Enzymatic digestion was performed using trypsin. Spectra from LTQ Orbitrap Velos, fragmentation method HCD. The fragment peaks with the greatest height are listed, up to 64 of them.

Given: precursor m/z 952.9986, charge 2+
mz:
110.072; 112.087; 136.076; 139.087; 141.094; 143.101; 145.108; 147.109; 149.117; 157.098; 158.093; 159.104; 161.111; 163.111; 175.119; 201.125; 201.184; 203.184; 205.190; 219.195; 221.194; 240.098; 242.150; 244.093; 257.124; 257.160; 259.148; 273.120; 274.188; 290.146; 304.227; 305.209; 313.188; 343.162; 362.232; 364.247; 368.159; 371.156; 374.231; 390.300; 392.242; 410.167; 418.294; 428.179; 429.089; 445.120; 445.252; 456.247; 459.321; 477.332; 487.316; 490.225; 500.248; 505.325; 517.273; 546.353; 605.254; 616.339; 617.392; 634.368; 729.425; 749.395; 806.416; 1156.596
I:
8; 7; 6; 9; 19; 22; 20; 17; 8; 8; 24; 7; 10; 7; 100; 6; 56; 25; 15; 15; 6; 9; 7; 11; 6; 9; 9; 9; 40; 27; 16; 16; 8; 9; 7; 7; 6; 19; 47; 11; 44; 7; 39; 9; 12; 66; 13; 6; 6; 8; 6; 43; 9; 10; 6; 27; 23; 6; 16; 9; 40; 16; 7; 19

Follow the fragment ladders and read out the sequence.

For the precursor at m/z 952.9986 in charge state 2+, the neutral mass is 1903.983 Da.

With water plus a proton (19.018) as the starting point, the y ladder from the C-terminus reads:
y1 175.119: +156.101 = R
y2 274.188: +99.069 = V
y4 517.273: +243.085 = maybe D + Q, or E + N, or G + W; order not shown
y5 616.339: +99.066 = V
y6 729.425: +113.086 = L/I
y(n) 1156.596: +427.171 = residues not identified by this step
Intact peptide (MH+) less the final y ion: 748.39 = residues not identified by this step

Start at 1.007 (a proton) and follow the b series from the N-terminus:
b1 392.242: +391.235 = S with the terminal +304.21
b2 505.325: +113.083 = L/I
b3 634.368: +129.043 = E
b4 749.395: +115.027 = D
b5 806.416: +57.021 = G

Given the precursor mass, the b ion at 806.416 and the y ion at 729.425 break bonds that are 370.16 apart: residues not identified by this step

Partial sequence: [iTRAQ8plex]-SLEDG[gap 370.16]LV[gap 243.085]VR. I and L are not distinguished.

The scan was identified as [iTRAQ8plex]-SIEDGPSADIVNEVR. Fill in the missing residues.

Gap 370.16 -> PSAD (370.149)
Gap 243.085 -> NE (243.086)
Peptide mass: 1903.979 Da (calculated).

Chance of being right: 99%
Identified fragments: 175.119 [y1] | 392.242 [b1] | 274.188 [y2] | 729.425 [y6] | 158.093 [y1-NH3] | 1156.596 [y11] | 371.156 [PSAD internal] | 749.395 [b4] | 305.209 [intact tag] | 505.325 [b2] | 343.162 [VNE internal] | 500.248 [y4-NH3] | 257.160 [y2-NH3] | 634.368 [b3] | 477.332 [a2] | 112.087 [immonium R-NH3] | 364.247 [a1] | 806.416 [b5] | 616.339 [y5] | 487.316 [b2-H2O] | 517.273 [y4] | 456.247 [IVNE internal]